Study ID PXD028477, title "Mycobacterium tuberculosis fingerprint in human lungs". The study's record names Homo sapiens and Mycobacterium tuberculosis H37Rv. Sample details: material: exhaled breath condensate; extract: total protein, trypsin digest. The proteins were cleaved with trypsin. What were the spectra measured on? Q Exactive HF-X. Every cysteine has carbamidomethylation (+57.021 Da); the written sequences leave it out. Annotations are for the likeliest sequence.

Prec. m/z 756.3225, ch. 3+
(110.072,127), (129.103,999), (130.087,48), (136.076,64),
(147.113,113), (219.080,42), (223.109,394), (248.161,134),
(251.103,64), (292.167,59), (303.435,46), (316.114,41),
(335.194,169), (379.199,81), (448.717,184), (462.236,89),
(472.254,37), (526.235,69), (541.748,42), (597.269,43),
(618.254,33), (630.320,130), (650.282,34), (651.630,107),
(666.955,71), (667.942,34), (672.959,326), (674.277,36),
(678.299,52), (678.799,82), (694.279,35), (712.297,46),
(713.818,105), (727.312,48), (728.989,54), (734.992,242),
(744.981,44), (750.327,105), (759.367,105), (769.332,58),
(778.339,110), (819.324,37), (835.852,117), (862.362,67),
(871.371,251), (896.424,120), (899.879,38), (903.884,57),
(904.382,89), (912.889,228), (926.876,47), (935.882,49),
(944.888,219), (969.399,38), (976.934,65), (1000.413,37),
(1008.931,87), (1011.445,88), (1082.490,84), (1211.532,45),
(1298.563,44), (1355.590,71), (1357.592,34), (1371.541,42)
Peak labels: y1 +K (147.113), y2 +T (248.161), y3 +S (335.194), y4 +H (472.254), y6 +GT (630.320), y7 +E (759.367), y8 +H (896.424), y8^2 (448.717), y9 +D (1011.445), y10 +A (1082.490), y10^2 (541.748), y11 +E (1211.532), y12 +S (1298.563), y13 +G (1355.590), y13^2 (678.299), y14^2 +A (713.818), y15^2 +E (778.339), y16^2 +D (835.852), y17^2 +A (871.371), y18^2 +M[+15.9949] (944.888), y19^2 +K (1008.931), y19^3 (672.959), y20^3 +Y (727.312), b2 +SY (251.103), b3 +K (379.199), b4 +M[+15.9949] (526.235), b5 +A (597.269), b6 +D (712.297), b9 +EAG (969.399), b13 (1371.541), b15^2 +HE (819.324), y1-18 (129.103), y1-17 (130.087), y15-18^2 (769.332), y17-18^2 (862.362), y18-64^2 (912.889), y18-18^2 (935.882), y19-64^2 (976.934), y19-17^2 (1000.413), b4-64 (462.236), a2 (223.109), p-64^3 (734.992), p-18^3 (750.327), int M[+15.9949]A (219.080), int YK (292.167), int ADE (316.114), H immonium (110.072), Y immonium (136.076), y13^2 13C (678.799)
ID: SYKM[+15.9949]ADEAGSEADHEGTHSTK
Match confidence: 0.99
Modified residues: oxidation on M4 | Molecular formula: C91H139N27O39S | Precursor mass error: +0.6 ppm | Share of listed intensity explained: 89% | Bonds covered: 19 of 20 | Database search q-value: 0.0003 | From protein: Fibrinogen alpha chain (FGA, P02671) | Residues: 600-620 | Protein's organism: Homo sapiens | Observed mass: 2265.946 Da